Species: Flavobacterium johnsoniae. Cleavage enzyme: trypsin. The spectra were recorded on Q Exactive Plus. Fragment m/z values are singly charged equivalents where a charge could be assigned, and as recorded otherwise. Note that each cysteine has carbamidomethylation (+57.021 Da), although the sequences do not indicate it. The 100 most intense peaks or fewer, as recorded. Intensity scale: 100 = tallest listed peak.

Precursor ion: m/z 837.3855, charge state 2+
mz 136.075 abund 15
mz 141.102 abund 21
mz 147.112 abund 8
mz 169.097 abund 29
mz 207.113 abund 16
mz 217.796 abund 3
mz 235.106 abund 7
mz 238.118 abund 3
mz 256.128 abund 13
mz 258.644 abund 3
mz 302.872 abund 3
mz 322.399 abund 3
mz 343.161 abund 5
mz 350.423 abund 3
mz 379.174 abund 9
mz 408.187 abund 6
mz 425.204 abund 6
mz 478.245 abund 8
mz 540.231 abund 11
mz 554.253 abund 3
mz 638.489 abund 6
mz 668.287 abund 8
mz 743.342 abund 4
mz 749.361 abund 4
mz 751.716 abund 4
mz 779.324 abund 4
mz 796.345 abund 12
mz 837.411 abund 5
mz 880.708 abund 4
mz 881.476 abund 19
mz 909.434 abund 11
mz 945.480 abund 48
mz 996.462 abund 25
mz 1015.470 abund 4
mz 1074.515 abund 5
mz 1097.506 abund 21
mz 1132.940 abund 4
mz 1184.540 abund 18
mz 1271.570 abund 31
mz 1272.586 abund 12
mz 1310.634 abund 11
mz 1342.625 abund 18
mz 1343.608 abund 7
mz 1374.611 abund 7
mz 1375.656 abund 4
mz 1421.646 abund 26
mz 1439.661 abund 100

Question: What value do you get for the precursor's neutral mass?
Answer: Mass (neutral) 1672.756 Da, computed as (m/z − 1.00728) × 2.

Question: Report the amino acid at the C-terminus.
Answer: Lysine, written K.

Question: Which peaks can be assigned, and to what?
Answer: imm Y = 136.075; AP-CO internal = 141.102; y1 = 147.112; AP internal = 169.097; a2 = 207.113; b2 = 235.106; PAS-H2O internal = 238.118; PAS internal = 256.128; PASS internal = 343.161; y3 = 425.204; y4 = 540.231; y5 = 668.287; y6-NH3 = 779.324; y6 = 796.345; y7 = 909.434; y8 = 996.462; y9 = 1097.506; y10 = 1184.540; y11 = 1271.570; y12 = 1342.625; y13-H2O = 1421.646; y13 = 1439.661

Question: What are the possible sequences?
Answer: YAPASSTSIQQDYDK
Match probability: 99%
Competing matches: none found

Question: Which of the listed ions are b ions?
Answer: b2.

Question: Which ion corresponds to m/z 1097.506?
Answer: What appears at m/z 1097.506 is y9, namely the last 9 residues (TSIQQDYDK), charge 1+.

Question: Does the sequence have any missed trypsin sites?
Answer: None.

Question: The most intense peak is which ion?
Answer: Identity of m/z 1439.661: y13 - the last 13 residues (PASSTSIQQDYDK), charge 1+.